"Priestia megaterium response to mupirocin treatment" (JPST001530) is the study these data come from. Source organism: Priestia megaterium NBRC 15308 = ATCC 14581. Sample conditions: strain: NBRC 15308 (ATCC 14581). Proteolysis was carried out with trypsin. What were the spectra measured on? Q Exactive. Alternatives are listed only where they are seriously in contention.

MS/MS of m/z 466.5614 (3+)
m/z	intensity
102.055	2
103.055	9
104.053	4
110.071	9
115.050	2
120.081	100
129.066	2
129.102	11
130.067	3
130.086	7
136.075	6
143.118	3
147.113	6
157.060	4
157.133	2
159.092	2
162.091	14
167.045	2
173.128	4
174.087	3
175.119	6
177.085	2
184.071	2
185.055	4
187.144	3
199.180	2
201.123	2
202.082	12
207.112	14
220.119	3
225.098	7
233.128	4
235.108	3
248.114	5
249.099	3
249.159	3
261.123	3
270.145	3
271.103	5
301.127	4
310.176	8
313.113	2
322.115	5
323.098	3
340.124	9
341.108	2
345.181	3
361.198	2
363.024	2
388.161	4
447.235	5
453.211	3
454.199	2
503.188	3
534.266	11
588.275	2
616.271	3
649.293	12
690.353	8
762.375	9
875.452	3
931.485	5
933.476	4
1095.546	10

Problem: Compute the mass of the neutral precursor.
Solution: 1396.662 Da; that is (m/z − 1.00728) times 3.

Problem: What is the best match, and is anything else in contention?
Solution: FSNSSLLDSHYK - confident

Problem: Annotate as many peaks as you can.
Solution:
- imm. F, 120.08
- a(2), 207.11
- SN internal, 202.08
- y(5), 649.29
- y(4), 534.27
- y(1)-H2O, 129.10
- y(6), 762.38
- DSH internal, 340.12
- imm. H, 110.07
- y(2), 310.18
- SH internal, 225.10
- y(1)-NH3, 130.09
- y(1), 147.11
- imm. Y, 136.08
- DSH-H2O internal, 322.12
- y(3), 447.24
- SHY internal, 388.16
- HY internal, 301.13
- SL-CO internal, 173.13
- b(2), 235.11
- SN-CO internal, 174.09
- LDSH internal, 453.21
- DSHY internal, 503.19
- SN-H2O internal, 184.07
- SL internal, 201.12